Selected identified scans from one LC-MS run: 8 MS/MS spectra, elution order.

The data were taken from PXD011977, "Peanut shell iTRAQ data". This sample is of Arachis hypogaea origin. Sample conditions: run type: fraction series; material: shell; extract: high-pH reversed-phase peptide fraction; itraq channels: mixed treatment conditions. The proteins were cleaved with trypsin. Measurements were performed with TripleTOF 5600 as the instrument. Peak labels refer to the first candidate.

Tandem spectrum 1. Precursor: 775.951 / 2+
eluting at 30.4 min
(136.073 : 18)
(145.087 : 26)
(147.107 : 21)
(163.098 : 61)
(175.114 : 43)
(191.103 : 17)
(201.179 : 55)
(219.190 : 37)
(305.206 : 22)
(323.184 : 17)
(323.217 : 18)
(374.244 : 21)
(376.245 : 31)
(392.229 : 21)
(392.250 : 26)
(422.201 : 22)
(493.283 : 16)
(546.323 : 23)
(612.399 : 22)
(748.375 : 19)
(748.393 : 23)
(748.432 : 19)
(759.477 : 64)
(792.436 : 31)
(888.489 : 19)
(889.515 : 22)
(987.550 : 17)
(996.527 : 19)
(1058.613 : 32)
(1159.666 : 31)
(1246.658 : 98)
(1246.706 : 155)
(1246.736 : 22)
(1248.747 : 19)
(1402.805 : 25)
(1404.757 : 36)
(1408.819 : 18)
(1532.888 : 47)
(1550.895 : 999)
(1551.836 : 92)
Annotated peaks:
  888.489 y(8)
  987.550 y(9) +V
  1058.613 y(10) +A
  1159.666 y(11) +T
  392.250 b(1) +[iTRAQ8plex]-S
  493.283 b(2) +T
  792.436 b(5) +AVE
  996.527 b(7) +FG
  546.323 b(3)-H2O
Best candidate: [iTRAQ8plex]-STAVEFGPLGIR, probable, 90%
Modified residues: an iTRAQ 8-plex tag on the N-terminus; Matched intensity: 9%; Stretches of unproven order: F6-G7, P8-R12

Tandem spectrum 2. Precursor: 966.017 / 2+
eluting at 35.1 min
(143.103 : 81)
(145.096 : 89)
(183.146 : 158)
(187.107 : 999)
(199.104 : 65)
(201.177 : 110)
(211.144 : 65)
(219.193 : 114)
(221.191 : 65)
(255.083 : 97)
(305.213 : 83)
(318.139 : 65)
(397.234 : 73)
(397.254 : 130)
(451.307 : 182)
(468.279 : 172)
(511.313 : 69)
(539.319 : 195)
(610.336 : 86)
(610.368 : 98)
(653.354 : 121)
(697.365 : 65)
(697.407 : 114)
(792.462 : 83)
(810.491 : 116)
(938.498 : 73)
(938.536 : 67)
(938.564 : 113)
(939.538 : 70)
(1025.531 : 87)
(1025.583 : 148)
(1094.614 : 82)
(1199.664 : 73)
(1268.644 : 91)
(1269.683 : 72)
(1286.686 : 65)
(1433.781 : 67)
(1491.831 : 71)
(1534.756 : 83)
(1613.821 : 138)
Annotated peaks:
  187.107 y(2) +PA
  397.254 y(4) +PI
  468.279 b(1) +[iTRAQ8plex]-Y
  539.319 b(2) +A
  938.536 b(6)
  1025.583 b(7) +S
  1286.686 b(10) +SSS
  1534.756 b(12) +FT
  792.462 b(5)-H2O
  1268.644 b(10)-H2O
  1613.821 b(13)-H2O
  511.313 a(2)
  305.213 tag ion
  939.538 b(6) iso1
Best candidate: [iTRAQ8plex]-YAASLQSSSSFTPIPA, probable, 90%
Modified residues: an iTRAQ 8-plex tag on the N-terminus; Matched intensity: 50%; Stretches of unproven order: A3-Q6, F11-T12, P13-I14, P15-A16

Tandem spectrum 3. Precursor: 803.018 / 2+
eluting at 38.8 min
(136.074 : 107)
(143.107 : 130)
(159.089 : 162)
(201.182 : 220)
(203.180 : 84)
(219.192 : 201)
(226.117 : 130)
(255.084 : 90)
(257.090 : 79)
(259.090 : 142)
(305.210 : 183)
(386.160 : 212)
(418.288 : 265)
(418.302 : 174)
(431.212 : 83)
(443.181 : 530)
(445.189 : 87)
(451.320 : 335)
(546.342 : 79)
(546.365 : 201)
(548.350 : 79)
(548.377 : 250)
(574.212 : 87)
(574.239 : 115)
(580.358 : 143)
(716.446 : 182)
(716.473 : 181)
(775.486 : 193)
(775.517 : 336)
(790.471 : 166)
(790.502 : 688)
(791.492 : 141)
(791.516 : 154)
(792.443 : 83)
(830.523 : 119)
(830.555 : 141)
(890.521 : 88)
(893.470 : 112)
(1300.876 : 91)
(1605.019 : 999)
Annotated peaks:
  451.320 y(1) +K[iTRAQ8plex]
  775.486 y(4) +PLN
  890.521 y(5) +D
  418.302 b(1) +[iTRAQ8plex]-L
  830.523 b(5)
  1605.019 parent
  305.210 tag ion
Best candidate: [iTRAQ8plex]-LIALDPLNK[iTRAQ8plex], probable, 90%
Modified residues: an iTRAQ 8-plex tag on the N-terminus and an iTRAQ 8-plex tag on K9; Matched intensity: 27%; Stretches of unproven order: I2-L4, P6-N8

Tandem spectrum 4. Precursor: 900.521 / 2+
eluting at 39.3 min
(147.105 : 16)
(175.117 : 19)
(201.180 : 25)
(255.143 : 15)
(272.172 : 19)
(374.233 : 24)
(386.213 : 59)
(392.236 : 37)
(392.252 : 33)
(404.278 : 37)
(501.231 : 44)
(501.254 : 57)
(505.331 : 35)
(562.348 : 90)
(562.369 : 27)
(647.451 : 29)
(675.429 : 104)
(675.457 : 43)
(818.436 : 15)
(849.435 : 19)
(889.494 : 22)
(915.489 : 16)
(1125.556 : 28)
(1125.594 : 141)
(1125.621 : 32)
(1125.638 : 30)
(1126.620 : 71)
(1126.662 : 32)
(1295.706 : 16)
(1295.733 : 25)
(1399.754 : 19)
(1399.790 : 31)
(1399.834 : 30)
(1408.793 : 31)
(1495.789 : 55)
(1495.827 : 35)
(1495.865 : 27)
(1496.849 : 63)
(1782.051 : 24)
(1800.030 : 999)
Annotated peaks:
  175.117 y(1) +R
  272.172 y(2) +P
  386.213 y(3) +N
  1125.594 y(10)
  1295.706 y(12) +GI
  1408.793 y(13) +L
  392.252 b(1) +[iTRAQ8plex]-S
  505.331 b(2) +L
  562.348 b(3) +G
  675.429 b(4) +I
  255.143 y(2)-NH3
  1800.030 parent
Best candidate: [iTRAQ8plex]-SLGIPLSVLDDNPR, secure, 99%
Modified residues: an iTRAQ 8-plex tag on the N-terminus; Matched intensity: 63%; Stretches of unproven order: P5-D11

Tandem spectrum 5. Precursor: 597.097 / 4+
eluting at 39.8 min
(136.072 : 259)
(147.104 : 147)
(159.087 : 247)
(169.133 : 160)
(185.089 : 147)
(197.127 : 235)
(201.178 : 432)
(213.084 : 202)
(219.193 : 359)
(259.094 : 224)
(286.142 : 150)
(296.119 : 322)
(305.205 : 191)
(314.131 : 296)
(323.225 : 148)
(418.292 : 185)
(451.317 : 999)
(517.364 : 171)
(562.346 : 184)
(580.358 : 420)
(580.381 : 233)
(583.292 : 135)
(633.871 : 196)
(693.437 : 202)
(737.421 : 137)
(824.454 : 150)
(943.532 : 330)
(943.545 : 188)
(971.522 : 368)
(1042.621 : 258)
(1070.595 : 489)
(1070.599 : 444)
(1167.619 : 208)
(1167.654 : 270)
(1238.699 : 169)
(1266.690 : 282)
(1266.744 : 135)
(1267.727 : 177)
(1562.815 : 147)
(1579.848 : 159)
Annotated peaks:
  451.317 y(1) +K[iTRAQ8plex]
  580.358 y(2) +E
  693.437 y(3) +L
  737.421 b(3) +[iTRAQ8plex]-RFE
  824.454 b(4) +S
  971.522 b(5) +F
  1070.595 b(6) +V
  1167.654 b(7) +P
  1266.690 b(8) +V
  633.871 b(8)²⁺
  1579.848 b(11) +PDT
  562.346 y(2)-H2O
  1562.815 b(11)-NH3
  580.381 a(2)
  943.532 a(5)
  169.133 internal VP-CO
  197.127 internal VP
  213.084 internal PD
  314.131 internal PDT
Best candidate: [iTRAQ8plex]-RFESFVPVPDTLLEK[iTRAQ8plex], secure, 99%
Modified residues: an iTRAQ 8-plex tag on the N-terminus and an iTRAQ 8-plex tag on K15; Matched intensity: 54%; Stretches of unproven order: R1-E3, P9-T11

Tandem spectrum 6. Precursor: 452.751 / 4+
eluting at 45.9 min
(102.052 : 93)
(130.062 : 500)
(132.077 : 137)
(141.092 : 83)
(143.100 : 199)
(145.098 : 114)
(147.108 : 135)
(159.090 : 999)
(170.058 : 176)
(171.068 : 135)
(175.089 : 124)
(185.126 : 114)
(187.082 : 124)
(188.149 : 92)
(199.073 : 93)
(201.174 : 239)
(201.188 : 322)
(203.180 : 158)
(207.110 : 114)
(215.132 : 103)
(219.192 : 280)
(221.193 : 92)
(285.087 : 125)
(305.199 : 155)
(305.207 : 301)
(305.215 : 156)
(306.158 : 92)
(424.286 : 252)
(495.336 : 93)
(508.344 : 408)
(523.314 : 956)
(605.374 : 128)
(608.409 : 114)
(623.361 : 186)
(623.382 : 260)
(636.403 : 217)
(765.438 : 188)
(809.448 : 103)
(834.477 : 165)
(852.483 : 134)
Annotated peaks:
  508.344 y(2) +GK[iTRAQ8plex]
  623.361 y(3) +D
  809.448 y(4) +W
  523.314 b(2) +[iTRAQ8plex]-FA
  636.403 b(3) +L
  765.438 b(4) +E
  852.483 b(5) +S
  834.477 b(5)-H2O
  424.286 a(1)
  608.409 a(3)
  159.090 imm. W
  305.215 tag ion
Best candidate: [iTRAQ8plex]-FALESFWDGK[iTRAQ8plex], secure, 99%
Modified residues: an iTRAQ 8-plex tag on the N-terminus and an iTRAQ 8-plex tag on K10; Matched intensity: 46%; Stretches of unproven order: F1-A2, G9-K10

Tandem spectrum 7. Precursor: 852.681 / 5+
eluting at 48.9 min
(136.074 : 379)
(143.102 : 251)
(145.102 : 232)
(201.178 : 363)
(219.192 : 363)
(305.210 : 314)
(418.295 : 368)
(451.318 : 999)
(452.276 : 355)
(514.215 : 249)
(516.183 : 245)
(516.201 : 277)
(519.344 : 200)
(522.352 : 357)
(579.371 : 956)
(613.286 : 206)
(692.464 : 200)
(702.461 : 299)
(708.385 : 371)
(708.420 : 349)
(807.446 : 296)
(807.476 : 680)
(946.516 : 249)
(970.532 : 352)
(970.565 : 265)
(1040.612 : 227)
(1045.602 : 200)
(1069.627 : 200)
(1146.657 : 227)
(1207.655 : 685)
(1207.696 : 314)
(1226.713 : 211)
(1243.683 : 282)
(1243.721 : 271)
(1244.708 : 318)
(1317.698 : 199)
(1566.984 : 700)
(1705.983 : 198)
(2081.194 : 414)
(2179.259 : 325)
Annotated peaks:
  451.318 y(1) +K[iTRAQ8plex]
  522.352 y(2) +A
  579.371 y(3) +G
  692.464 y(4) +L
  807.476 y(5) +D
  1207.655 y(9)
  418.295 b(1) +[iTRAQ8plex]-I
  519.344 b(2) +T
  1566.984 b(9)
  2179.259 b(15)
  1146.657 b(16)²⁺ +I
  1317.698 y(10)-H2O
  514.215 internal PETGE
  613.286 internal PETGEV
  305.210 tag ion
Best candidate: [iTRAQ8plex]-ITLSVTQSK[iTRAQ8plex]PETGEVIGVFESIQPSDTDLGAK[iTRAQ8plex], probable, 90%
Modified residues: an iTRAQ 8-plex tag on the N-terminus, an iTRAQ 8-plex tag on K9 and an iTRAQ 8-plex tag on K32; Matched intensity: 48%; Stretches of unproven order: L3-K9, P10-V15, G17-Q23, P24-T27

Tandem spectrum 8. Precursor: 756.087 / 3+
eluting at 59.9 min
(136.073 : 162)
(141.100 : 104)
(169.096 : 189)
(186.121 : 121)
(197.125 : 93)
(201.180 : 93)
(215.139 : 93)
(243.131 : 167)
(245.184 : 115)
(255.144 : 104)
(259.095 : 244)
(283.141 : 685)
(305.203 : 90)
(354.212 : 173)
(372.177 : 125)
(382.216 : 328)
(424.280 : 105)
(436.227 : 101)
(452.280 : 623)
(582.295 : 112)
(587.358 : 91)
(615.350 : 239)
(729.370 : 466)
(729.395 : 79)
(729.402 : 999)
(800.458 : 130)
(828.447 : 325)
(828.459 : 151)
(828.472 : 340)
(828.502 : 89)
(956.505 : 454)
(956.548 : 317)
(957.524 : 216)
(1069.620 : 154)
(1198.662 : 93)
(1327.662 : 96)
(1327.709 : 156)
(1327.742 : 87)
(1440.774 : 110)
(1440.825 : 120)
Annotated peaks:
  245.184 y(2) +LL
  729.402 y(7)
  452.280 b(1) +[iTRAQ8plex]-F
  615.350 b(2) +Y
  729.395 b(3) +N
  828.459 b(4) +V
  956.505 b(5) +Q
  1069.620 b(6) +I
  1198.662 b(7) +E
  1327.662 b(8) +E
  1440.774 b(9) +L
  424.280 a(1)
  587.358 a(2)
  169.096 internal PA
  259.095 internal EE
  283.141 internal PAN
  372.177 internal IEE
  582.295 internal PANVAE
  136.073 imm. Y
Best candidate: [iTRAQ8plex]-FYNVQIEELPANVAELL, secure, 99%
Modified residues: an iTRAQ 8-plex tag on the N-terminus; Matched intensity: 57%; Stretches of unproven order: A11-E15